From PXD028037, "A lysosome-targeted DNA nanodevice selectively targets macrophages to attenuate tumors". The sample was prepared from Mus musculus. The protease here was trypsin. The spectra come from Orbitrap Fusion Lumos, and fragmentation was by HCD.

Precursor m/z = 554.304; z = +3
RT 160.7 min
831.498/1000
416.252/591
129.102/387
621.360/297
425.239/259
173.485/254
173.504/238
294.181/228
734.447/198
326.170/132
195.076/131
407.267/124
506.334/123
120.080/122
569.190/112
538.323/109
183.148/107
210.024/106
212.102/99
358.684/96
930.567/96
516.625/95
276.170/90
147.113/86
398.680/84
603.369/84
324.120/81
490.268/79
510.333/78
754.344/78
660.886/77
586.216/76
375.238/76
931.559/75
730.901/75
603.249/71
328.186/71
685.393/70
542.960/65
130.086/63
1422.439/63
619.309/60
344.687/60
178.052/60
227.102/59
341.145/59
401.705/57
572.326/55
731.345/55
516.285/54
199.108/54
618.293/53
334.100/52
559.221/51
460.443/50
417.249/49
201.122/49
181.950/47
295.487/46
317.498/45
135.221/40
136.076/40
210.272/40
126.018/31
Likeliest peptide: NPEN(+0.98)FKVPLDVIFK 98%
Molecular formula: C79H121N17O22
Theoretical neutral mass: 1659.8872 Da
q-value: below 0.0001
Protein: Lysosome-associated membrane glycoprotein 2 (Lamp2, P17047)
Protein positions: 135-148
Species: Mus musculus
Measured neutral mass: 1659.890 Da
Order not shown by the fragments: N1-P2, F5-K6
Ion assignments: 147.113 is y1; 294.181 is y2; 407.267 is y3; 506.334 is y4; 621.360 is y5; 734.447 is y6; 831.498 is y7; 416.252 is y7++; 930.567 is y8; 603.369 is y10++; 660.886 is y11++; 212.102 is b2; 341.145 is b3; 731.345 is b6; 129.102 is y1-H2O; 130.086 is y1-NH3; 276.170 is y2-H2O; 195.076 is b2-NH3; 324.120 is b3-NH3; 586.216 is b5-NH3; 619.309 is b11-NH3++; 199.108 is internal-PE-CO; 227.102 is internal-PE; 326.170 is internal-PLD; 328.186 is internal-LDV; 375.238 is internal-FKV; 425.239 is internal-VPLD; 490.268 is internal-N(+0.98)FKV; 538.323 is internal-PLDVI; 685.393 is internal-PLDVIF; 120.080 is Imm-F